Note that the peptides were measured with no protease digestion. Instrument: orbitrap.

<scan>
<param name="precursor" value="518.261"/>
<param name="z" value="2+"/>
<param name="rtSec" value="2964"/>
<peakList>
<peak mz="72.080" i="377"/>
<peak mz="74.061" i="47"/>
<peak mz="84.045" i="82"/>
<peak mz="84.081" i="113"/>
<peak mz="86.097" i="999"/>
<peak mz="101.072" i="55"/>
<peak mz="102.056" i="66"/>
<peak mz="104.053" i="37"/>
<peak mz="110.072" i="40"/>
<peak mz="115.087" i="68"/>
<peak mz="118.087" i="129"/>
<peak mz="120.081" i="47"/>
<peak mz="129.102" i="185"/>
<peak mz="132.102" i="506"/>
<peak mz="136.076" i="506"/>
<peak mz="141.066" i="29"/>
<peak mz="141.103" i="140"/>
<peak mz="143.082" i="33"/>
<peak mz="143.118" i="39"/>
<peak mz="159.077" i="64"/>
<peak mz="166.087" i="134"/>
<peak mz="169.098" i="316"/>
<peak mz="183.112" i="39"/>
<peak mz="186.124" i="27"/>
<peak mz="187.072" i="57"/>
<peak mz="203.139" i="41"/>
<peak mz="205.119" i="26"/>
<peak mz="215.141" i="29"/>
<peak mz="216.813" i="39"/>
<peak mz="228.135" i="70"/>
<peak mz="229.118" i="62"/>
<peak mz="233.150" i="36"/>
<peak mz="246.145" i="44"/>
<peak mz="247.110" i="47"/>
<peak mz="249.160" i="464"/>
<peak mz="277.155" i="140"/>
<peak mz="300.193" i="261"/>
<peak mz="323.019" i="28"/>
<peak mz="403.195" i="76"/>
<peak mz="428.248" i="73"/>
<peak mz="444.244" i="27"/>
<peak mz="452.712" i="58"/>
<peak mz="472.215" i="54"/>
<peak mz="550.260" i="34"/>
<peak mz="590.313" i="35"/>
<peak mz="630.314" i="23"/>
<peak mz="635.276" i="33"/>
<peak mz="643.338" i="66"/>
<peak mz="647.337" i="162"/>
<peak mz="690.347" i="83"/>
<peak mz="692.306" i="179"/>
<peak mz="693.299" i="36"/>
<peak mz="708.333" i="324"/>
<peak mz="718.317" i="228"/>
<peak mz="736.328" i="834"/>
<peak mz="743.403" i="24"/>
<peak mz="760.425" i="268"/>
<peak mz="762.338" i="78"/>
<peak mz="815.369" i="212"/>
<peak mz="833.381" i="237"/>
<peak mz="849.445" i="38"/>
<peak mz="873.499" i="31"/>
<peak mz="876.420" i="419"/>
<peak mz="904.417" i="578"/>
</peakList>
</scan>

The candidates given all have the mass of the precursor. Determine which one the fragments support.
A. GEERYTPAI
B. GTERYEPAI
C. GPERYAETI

Chosen: A (GEERYTPAI).

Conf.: very high, 99%
Ion assignments: imm(L/I) (86.097), b6 (736.328), b8 (904.417), y1 (132.102), imm(Y) (136.076), a8 (876.420), a6 (708.333), internal PA (169.098), y3 (300.193), b7 (833.381), b6-H2O (718.317), b7-H2O (815.369), internal PA-CO (141.103), imm(E-H2O) (84.045), imm(E) (102.056), a2 (159.077), b8(2+) (452.712), b2 (187.072), b4 (472.215), imm(T) (74.061), y2 (203.139), y7 (849.445), internal ERYT (550.260), b5 (635.276)